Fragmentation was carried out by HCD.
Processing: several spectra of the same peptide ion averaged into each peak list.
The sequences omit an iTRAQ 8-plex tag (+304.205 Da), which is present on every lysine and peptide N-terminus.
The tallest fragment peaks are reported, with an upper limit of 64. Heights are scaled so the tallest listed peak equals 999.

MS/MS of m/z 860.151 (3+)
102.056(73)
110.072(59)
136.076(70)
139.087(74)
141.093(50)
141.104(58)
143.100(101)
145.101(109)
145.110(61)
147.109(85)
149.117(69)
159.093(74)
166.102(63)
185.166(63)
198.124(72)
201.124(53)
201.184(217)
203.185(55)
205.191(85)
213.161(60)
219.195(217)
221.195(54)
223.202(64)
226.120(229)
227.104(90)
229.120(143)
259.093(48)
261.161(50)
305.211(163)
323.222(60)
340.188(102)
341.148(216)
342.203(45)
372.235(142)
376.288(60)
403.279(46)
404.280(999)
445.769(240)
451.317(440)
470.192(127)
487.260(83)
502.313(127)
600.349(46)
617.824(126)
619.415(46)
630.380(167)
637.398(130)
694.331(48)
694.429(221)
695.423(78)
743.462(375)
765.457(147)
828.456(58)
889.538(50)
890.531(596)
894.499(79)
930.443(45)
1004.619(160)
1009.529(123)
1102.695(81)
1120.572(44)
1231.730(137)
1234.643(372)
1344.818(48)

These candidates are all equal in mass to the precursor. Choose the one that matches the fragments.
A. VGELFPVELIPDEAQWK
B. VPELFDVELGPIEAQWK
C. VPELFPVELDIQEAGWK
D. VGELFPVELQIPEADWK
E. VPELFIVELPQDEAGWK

E, VPELFIVELPQDEAGWK.

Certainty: 0.99
Ions assigned: 451.317 is y1, 637.398 is y2, 694.429 is y3, 765.457 is y4, 894.499 is y5, 1009.529 is y6, 1234.643 is y8, 617.824 is y8^2, 404.280 is b1, 630.380 is b3, 743.462 is b4, 890.531 is b5, 1102.695 is b7, 1231.730 is b8, 1344.818 is b9, 1120.572 is y7-17, 376.288 is a1, 185.166 is int. IV-28, 198.124 is int. PQ-28, 201.124 is int. VE-28, 213.161 is int. IV, 226.120 is int. PQ, 227.104 is int. PE, 229.120 is int. VE, 261.161 is int. LF, 340.188 is int. PEL, 341.148 is int. PQD, 342.203 is int. IVE, 470.192 is int. PQDE, 487.260 is int. PELF, 600.349 is int. PELFI, 102.056 is E immonium, 159.093 is W immonium, 305.211 is tag ion, 695.423 is y3 13C